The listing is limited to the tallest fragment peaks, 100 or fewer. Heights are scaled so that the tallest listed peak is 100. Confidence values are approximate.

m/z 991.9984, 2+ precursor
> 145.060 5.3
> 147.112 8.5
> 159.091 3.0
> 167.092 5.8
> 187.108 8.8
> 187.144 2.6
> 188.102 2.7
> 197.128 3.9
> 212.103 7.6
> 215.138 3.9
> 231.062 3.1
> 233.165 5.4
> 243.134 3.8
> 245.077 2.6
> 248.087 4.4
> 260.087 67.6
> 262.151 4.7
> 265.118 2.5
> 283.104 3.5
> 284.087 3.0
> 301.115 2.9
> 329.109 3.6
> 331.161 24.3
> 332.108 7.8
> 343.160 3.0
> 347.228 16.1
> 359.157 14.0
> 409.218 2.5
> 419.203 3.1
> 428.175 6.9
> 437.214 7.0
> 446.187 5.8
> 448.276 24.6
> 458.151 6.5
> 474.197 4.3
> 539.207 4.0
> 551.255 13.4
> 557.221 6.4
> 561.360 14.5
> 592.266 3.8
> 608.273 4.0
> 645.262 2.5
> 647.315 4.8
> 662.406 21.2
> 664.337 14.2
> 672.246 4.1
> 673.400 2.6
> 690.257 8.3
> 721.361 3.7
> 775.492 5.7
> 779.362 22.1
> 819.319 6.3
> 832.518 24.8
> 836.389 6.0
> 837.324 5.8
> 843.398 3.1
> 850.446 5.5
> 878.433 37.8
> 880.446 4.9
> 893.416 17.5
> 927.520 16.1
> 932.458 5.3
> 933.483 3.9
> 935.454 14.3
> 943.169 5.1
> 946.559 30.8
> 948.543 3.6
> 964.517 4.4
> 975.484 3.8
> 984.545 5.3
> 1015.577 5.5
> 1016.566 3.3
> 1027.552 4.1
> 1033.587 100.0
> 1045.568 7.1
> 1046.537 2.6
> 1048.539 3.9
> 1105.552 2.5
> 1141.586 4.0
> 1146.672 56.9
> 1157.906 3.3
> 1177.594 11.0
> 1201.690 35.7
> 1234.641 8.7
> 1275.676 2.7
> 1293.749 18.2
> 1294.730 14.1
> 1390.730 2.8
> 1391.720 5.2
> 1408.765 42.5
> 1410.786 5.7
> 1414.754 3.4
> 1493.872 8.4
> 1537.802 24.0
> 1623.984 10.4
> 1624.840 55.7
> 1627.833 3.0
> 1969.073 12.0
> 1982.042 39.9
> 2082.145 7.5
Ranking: {"SGDVSEDFLSNGLTLTSLK": "almost certain, 99%"}
Elemental formula: C85H139N21O33; Precursor error: -1.1 ppm; Backbone bonds with an ion: 16 of 18; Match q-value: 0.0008; From protein: Peptidase M1 membrane alanine aminopeptidase domain-containing protein (SAMN05444388_102437, A0A1M5J9L9); Residues: 105-123; Measured neutral mass: 1981.982 Da
Peak identities: 147.11 y1, 347.23 y3, 448.28 y4, 561.36 y5, 662.41 y6, 775.49 y7, 832.52 y8, 946.56 y9, 1033.59 y10, 1146.67 y11, 1293.75 y12, 1408.77 y13, 1537.80 y14, 1624.84 y15, 145.06 b2, 260.09 b3, 359.16 b4, 446.19 b5, 690.26 b7, 837.32 b8, 1015.58 y10-H2O, 1016.57 y10-NH3, 428.18 b5-H2O, 557.22 b6-H2O, 672.25 b7-H2O, 819.32 b8-H2O, 331.16 a4, 187.11 int VS, 187.14 int LT-CO, 197.13 int LT-H2O, 215.14 int LT, 245.08 int ED, 332.11 int SED

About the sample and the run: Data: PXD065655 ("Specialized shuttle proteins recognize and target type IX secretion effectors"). Sample species: Flavobacterium johnsoniae. Sample conditions: strain: CJ1827 (streptomycin-resistant derivative of ATCC 17061); material: cell lysate; medium: Casitone Yeast Extract (CYE); extract: anti-GFP co-immunoprecipitation after DSSO cross-linking. Cleaved with trypsin. Tandem mass spectra were obtained on Q Exactive Plus. Fragment m/z values are singly charged equivalents where a charge could be assigned, and as recorded otherwise.